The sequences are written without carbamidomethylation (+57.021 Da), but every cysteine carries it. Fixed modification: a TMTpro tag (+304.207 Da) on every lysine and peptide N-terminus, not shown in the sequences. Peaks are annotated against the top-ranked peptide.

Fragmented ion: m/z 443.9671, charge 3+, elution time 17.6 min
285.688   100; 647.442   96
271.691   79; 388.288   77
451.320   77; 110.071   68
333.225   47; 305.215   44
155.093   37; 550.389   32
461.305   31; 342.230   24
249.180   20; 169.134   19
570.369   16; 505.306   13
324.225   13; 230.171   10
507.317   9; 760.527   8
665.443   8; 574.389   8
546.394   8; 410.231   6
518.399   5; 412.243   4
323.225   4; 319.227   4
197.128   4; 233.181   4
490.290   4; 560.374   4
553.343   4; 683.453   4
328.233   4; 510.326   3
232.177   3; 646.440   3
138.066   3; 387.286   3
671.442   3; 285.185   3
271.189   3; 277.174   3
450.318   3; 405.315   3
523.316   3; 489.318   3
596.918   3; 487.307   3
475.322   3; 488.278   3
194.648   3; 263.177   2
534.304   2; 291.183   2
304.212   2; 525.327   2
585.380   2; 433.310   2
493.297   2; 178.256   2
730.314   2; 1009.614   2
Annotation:
m/z 451.320: y_1 +K
m/z 550.389: y_2 +V
m/z 647.442: y_3 +P
m/z 324.225: y_3++
m/z 433.310: y_1-H2O
m/z 665.443: prec++
m/z 305.215: whole tag
Ranked matches:
1. LPAPPVK (uncertain)

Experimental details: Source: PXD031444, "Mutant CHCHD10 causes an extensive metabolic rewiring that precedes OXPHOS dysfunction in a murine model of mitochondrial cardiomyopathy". Sampled organism(s): Mus musculus. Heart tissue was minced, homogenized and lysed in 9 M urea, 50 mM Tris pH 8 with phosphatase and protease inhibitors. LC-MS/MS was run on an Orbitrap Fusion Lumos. Sample conditions: material: heart. Enzyme used for proteolysis: trypsin. Precursors were fragmented using HCD; instrument: Orbitrap Fusion Lumos.